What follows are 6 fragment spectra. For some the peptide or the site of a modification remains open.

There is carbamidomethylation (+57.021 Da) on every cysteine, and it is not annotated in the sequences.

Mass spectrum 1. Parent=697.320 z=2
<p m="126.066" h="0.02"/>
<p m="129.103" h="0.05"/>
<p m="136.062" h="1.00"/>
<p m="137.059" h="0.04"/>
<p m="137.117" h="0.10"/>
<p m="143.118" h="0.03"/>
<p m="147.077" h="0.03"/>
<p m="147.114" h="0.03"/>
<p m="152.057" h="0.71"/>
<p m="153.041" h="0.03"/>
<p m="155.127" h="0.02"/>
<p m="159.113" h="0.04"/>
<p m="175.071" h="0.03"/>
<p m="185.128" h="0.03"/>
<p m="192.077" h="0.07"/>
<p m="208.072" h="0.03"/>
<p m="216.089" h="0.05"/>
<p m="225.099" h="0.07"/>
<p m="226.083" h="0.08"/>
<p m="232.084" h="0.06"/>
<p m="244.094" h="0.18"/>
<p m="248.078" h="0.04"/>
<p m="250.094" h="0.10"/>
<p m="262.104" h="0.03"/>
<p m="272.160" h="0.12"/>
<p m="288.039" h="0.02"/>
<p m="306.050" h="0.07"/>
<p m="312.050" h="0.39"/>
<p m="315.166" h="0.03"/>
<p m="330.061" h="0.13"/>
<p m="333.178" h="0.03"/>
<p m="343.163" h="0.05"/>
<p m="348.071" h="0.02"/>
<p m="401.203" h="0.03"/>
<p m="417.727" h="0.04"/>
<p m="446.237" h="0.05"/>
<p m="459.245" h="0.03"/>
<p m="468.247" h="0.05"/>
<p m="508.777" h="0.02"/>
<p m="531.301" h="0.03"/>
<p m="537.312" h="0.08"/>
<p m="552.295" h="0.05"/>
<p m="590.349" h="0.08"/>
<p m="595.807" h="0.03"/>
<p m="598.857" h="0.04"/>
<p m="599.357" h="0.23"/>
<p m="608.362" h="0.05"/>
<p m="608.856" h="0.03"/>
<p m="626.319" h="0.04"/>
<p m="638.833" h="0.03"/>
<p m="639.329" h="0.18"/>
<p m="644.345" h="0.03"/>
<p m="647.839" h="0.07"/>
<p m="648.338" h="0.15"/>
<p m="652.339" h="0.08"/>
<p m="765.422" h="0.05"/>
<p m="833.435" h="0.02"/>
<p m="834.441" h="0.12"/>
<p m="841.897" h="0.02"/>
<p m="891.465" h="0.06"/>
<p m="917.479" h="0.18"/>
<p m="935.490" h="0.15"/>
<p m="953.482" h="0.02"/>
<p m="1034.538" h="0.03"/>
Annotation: 185.128 (y1), 272.160 (y2), 401.203 (y3), 537.312 (y4), 652.339 (y5), 765.422 (y6), 175.071 (b2), 262.104 (b3), 834.441 (y7-H3PO4), 417.727 (y7-H3PO4 2+), 935.490 (y8-H3PO4), 468.247 (y8-H3PO4 2+), 244.094 (b3-H2O), 343.163 (b4-H2O), 147.077 (a2), 648.338 (precursor-H3PO4 2+)
Candidate: SSSVTS[+79.9663]IDK[+8.0142]ESR[+10.0083] - 0.98
Modifications: phosphorylation on S6, a heavy SILAC label on K9 and a heavy SILAC label on R12 | Theoretical neutral mass: 1392.6253 Da | Precursor neutral mass: 1392.625 Da

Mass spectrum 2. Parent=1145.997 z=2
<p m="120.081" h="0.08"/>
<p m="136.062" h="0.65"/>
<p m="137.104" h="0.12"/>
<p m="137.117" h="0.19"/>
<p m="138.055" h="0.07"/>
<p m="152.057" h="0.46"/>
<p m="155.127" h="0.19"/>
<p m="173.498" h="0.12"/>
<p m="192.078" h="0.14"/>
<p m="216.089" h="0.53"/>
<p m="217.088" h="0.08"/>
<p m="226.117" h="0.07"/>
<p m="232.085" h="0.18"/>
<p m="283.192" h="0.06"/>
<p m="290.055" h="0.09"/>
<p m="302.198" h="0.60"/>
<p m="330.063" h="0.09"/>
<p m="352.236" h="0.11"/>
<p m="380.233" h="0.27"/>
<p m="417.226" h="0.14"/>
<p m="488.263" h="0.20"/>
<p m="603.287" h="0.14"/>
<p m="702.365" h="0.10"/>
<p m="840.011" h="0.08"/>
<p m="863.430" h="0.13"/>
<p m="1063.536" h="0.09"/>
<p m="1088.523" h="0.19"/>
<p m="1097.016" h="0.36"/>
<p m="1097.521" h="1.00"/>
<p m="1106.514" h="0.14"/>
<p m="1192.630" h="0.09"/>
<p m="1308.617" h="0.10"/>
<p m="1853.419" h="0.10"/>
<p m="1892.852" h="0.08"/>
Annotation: 155.127 (y1), 302.198 (y2), 417.226 (y3), 488.263 (y4), 603.287 (y5), 702.365 (y6), 380.233 (b3), 863.430 (b7), 1063.536 (b9), 1192.630 (b10), 137.117 (y1-H2O), 352.236 (a3), 1097.016 (precursor-H3PO4 2+), 120.081 (immonium F)
Candidate: R[+10.0083]NVPQEESLEDS[+79.9663]DVDADFK[+8.0142] - 0.90; or R[+10.0083]NVPQEES[+79.9663]LEDSDVDADFK[+8.0142] - 0.10
Modifications: a heavy SILAC label on R1, phosphorylation on S12 and a heavy SILAC label on K19 | Theoretical neutral mass: 2289.9757 Da | Precursor neutral mass: 2289.979 Da

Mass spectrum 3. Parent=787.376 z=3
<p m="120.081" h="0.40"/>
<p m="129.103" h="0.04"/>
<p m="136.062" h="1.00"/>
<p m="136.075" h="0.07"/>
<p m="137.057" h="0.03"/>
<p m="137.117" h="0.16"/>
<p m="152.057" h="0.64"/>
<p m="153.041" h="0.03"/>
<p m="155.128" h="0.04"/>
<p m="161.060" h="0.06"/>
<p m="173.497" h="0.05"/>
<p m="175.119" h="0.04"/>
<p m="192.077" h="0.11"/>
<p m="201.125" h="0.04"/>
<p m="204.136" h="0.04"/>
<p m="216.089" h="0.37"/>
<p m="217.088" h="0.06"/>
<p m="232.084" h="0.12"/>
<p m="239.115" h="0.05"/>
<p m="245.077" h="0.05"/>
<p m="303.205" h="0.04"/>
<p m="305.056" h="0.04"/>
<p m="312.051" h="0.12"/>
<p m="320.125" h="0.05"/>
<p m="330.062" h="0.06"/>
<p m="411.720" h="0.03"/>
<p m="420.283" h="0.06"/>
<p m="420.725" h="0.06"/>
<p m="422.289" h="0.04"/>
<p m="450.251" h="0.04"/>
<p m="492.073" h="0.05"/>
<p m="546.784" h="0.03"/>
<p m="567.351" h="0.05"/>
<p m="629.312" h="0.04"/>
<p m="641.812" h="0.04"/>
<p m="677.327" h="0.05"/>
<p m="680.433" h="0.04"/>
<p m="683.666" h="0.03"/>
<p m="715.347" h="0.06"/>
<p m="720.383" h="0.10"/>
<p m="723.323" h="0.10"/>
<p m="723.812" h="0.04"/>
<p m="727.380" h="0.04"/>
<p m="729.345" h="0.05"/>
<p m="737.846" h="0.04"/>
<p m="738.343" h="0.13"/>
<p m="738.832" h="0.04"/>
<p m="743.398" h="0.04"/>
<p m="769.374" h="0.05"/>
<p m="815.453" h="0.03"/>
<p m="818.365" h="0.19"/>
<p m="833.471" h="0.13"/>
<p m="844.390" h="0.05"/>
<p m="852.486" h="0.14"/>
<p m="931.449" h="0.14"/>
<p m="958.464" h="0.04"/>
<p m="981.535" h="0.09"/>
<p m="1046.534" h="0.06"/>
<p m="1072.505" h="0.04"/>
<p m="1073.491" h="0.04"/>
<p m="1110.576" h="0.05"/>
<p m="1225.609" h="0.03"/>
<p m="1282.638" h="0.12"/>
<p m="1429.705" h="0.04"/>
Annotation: 155.128 (y1), 420.283 (y3), 567.351 (y4), 680.433 (y5), 852.486 (y7), 981.535 (y8), 1110.576 (y9), 1225.609 (y10), 1282.638 (y11), 641.812 (y11 2+), 1429.705 (y12), 715.347 (y12 2+), 818.365 (b7), 931.449 (b8), 137.117 (y1-H2O), 546.784 (y9-H2O 2+), 720.383 (b7-H3PO4), 833.471 (b8-H3PO4), 320.125 (internal FGD), 120.081 (immonium F)
Candidate: K[+8.0142]VQS[+79.9663]TADIFGDEEGDLFK[+8.0142]EK[+8.0142] - 0.75; or K[+8.0142]VQST[+79.9663]ADIFGDEEGDLFK[+8.0142]EK[+8.0142] - 0.25
Precursor neutral mass: 2359.106 Da

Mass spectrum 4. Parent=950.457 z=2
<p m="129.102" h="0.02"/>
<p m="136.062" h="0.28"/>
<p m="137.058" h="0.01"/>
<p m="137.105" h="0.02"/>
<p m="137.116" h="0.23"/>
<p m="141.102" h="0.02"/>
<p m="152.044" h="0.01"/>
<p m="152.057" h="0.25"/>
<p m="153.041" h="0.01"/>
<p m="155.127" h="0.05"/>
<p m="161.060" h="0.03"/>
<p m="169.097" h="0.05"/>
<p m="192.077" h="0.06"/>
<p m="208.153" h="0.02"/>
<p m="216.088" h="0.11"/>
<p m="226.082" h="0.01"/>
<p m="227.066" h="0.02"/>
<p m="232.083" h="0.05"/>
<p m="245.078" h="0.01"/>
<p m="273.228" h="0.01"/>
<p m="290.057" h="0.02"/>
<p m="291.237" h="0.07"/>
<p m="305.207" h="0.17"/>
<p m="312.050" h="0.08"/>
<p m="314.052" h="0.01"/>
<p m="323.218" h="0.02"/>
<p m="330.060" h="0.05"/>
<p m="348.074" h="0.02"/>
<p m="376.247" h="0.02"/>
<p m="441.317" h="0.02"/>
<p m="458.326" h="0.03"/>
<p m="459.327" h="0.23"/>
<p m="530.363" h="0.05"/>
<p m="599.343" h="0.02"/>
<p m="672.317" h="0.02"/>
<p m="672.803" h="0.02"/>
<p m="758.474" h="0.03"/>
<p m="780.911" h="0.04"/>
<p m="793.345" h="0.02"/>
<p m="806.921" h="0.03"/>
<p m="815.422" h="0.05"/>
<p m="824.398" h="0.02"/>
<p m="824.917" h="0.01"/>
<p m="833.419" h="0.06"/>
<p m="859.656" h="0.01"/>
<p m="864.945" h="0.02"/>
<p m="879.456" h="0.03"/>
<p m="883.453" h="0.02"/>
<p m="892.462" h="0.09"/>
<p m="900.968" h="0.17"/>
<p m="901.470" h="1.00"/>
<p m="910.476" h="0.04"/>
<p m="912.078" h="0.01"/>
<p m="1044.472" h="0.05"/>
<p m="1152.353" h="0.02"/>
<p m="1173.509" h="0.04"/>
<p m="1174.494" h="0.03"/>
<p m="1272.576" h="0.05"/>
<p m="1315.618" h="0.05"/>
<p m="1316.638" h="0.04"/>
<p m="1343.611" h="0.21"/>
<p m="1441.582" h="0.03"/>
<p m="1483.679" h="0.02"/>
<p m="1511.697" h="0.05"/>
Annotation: 155.127 (y1), 291.237 (y2), 459.327 (y4), 530.363 (y5), 758.474 (y7), 599.343 (y11 2+), 780.911 (y14 2+), 1441.582 (b13), 137.116 (y1-H2O), 273.228 (y2-H2O), 441.317 (y4-H2O), 815.422 (y15-H3PO4 2+), 1044.472 (b10-H3PO4), 1173.509 (b11-H3PO4), 1272.576 (b12-H3PO4), 1343.611 (b13-H3PO4), 672.317 (b13-H3PO4 2+), 1511.697 (b15-H3PO4), 824.398 (b16-H3PO4 2+), 901.470 (precursor-H3PO4 2+), 141.102 (internal AP-CO), 169.097 (internal AP), 208.153 (internal AK[+8.0142]), 227.066 (internal DE-H2O), 245.078 (internal DE), 305.207 (internal PAK[+8.0142]), 376.247 (internal APAK[+8.0142]), 1174.494 (b11-H3PO4 iso1)
Candidate: TAS[+79.9663]FSESR[+10.0083]ADEVAPAK[+8.0142]K[+8.0142] - 0.85
Modifications: phosphorylation on S3, a heavy SILAC label on R8, a heavy SILAC label on K16 and a heavy SILAC label on K17 | Theoretical neutral mass: 1898.8985 Da | Precursor neutral mass: 1898.899 Da

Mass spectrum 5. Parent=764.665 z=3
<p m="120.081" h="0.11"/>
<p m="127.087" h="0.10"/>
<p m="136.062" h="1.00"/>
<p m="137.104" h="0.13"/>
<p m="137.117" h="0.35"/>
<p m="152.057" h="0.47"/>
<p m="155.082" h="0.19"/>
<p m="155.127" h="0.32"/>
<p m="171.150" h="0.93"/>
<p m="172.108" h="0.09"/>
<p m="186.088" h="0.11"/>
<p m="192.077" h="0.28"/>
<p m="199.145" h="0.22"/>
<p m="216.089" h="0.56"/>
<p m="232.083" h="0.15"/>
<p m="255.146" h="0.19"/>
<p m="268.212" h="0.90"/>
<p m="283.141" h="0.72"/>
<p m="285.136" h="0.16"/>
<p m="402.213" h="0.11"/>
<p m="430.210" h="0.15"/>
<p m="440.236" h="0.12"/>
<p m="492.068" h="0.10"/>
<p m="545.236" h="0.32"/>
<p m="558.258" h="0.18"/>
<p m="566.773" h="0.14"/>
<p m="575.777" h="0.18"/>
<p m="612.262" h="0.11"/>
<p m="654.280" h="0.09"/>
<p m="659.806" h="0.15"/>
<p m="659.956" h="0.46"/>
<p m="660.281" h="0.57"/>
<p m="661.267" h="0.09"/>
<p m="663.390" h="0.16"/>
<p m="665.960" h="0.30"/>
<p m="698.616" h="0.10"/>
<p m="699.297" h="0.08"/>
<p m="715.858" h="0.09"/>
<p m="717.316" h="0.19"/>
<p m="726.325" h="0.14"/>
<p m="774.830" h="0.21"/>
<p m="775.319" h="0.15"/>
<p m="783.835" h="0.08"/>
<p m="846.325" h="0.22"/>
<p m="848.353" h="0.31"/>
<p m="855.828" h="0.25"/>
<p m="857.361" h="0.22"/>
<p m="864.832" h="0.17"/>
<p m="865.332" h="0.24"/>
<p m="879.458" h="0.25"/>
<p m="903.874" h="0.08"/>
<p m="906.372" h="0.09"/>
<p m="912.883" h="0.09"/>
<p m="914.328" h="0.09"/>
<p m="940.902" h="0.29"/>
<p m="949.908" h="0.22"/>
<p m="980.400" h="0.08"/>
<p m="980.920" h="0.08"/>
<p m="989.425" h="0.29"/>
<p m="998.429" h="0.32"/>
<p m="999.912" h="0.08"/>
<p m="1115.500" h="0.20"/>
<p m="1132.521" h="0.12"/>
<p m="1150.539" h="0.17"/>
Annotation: 155.127 (y1), 268.212 (y2), 663.390 (y5), 879.458 (y7), 440.236 (y7 2+), 775.319 (y13 2+), 906.372 (y15 2+), 698.616 (y18 3+), 199.145 (b2), 137.117 (y1-H2O), 1150.539 (y10-H3PO4), 575.777 (y10-H3PO4 2+), 783.835 (y14-H3PO4 2+), 857.361 (y15-H3PO4 2+), 949.908 (y17-H3PO4 2+), 998.429 (y18-H3PO4 2+), 171.150 (a2), 283.141 (internal PGQ), 430.210 (internal PGQF), 545.236 (internal PGQFD), 120.081 (immonium F)
Candidate: VVPGQFDDADSS[+79.9663]DSENR[+10.0083]DLK[+8.0142] - 0.50; or VVPGQFDDADS[+79.9663]SDSENR[+10.0083]DLK[+8.0142] - 0.45
Precursor neutral mass: 2290.973 Da

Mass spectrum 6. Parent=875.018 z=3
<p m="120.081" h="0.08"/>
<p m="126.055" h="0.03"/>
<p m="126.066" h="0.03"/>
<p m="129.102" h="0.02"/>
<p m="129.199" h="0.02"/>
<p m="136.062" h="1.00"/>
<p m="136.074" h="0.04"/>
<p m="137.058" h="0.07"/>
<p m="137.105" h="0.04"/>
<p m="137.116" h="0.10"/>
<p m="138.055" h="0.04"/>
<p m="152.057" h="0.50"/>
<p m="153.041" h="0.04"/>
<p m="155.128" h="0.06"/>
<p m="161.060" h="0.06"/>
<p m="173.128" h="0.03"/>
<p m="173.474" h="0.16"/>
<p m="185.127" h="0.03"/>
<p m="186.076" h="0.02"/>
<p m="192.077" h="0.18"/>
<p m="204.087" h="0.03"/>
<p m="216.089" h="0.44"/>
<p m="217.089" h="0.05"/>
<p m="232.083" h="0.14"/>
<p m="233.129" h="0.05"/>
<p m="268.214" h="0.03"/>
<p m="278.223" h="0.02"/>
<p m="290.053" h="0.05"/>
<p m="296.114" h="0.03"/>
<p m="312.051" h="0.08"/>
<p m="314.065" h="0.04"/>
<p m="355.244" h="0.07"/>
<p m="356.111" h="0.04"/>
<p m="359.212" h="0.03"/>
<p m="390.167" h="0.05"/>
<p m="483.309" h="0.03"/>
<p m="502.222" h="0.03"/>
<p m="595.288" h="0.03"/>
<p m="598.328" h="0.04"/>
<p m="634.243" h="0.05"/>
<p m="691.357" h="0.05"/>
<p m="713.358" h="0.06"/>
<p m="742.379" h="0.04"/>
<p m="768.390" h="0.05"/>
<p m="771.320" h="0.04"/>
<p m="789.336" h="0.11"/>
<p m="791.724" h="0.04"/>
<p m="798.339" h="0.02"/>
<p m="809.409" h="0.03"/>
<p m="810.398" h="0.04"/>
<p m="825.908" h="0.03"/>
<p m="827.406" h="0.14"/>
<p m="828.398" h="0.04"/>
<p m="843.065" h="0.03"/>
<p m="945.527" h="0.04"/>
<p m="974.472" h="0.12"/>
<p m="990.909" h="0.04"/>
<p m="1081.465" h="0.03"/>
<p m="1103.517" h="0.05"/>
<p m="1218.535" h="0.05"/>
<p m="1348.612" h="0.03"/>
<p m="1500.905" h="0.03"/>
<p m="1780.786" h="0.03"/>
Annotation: 155.128 (y1), 268.214 (y2), 355.244 (y3), 483.309 (y4), 598.328 (y5), 713.358 (y6), 827.406 (y7), 974.472 (y8), 1103.517 (y9), 1218.535 (y10), 137.116 (y1-H2O), 809.409 (y7-H2O), 789.336 (b7-H3PO4), 120.081 (immonium F), 136.074 (immonium Y), 828.398 (y7 iso1)
Candidate: K[+8.0142]LS[+79.9663]SSS[+79.9663]EPYEEDEFNDDQSIK[+8.0142] - 0.25; or K[+8.0142]LSS[+79.9663]SS[+79.9663]EPYEEDEFNDDQSIK[+8.0142] - 0.20; or K[+8.0142]LSSS[+79.9663]S[+79.9663]EPYEEDEFNDDQSIK[+8.0142] - 0.20; or K[+8.0142]LS[+79.9663]SS[+79.9663]SEPYEEDEFNDDQSIK[+8.0142] - 0.10
Precursor neutral mass: 2622.032 Da

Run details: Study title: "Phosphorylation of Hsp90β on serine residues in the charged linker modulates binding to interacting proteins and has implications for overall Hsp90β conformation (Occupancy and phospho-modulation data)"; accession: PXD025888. The sample material stems from Homo sapiens. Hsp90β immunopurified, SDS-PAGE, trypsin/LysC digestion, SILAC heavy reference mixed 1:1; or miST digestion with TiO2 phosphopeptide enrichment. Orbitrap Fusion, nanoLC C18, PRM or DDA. Tandem mass spectra were obtained on Orbitrap Fusion.